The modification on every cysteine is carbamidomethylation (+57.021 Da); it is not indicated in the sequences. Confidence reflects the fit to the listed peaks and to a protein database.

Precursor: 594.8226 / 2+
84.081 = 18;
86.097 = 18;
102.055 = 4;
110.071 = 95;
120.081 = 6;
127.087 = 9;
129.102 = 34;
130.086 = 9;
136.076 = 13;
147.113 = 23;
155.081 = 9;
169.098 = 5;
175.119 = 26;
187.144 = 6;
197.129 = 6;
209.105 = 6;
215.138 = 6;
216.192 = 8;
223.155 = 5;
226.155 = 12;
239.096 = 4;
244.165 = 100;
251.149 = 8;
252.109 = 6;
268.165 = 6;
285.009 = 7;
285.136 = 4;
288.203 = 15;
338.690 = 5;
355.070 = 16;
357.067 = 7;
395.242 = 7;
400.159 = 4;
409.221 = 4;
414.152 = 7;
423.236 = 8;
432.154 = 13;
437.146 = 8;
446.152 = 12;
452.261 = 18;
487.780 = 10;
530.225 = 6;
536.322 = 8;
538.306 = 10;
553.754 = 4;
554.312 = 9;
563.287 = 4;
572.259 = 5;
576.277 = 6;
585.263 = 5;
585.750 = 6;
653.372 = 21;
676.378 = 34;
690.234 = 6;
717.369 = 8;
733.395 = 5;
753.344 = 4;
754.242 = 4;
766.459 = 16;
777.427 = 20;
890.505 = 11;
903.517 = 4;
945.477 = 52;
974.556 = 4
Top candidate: GPPPRPDLDPK, probability 90%
Modifications: none
Theoretical neutral mass: 1187.6299 Da
Share of listed intensity explained: 39%
Cleavages seen: 4 of 10
Source protein: Tapasin (Tapbp, Q9R233)
Protein positions: 56-66
Precursor neutral mass: 1187.631 Da
Residues whose order the peaks leave open: G1-P2, P3-D7, L8-D9
Peak labels:
| m/z | ion |
|---|---|
| 244.165 | y2 |
| 945.477 | b9 |
| 676.378 | internal PPRPDL |
| 129.102 | y1-H2O |
| 147.113 | y1 |
| 84.081 | K-NH3 immonium |
| 86.097 | L/I immonium |
| 226.155 | y2-H2O |
| 127.087 | a2 |
| 155.081 | b2 |
| 130.086 | y1-NH3 |
| 717.369 | b7 |
Likely also present: ITAHLVHELR/2 at m/z 594.85, with y1 175.119, b2 215.138, y2 288.203, b4 423.236, b5 536.322, y5 653.372, y6 766.459, y7 903.517, y8 974.556

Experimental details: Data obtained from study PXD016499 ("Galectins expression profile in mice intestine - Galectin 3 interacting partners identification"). The sample was prepared from Mus musculus. Sample conditions: strain: C57BL/6; material: jejunum enterocytes. Protease: trypsin. The fragments were produced by HCD.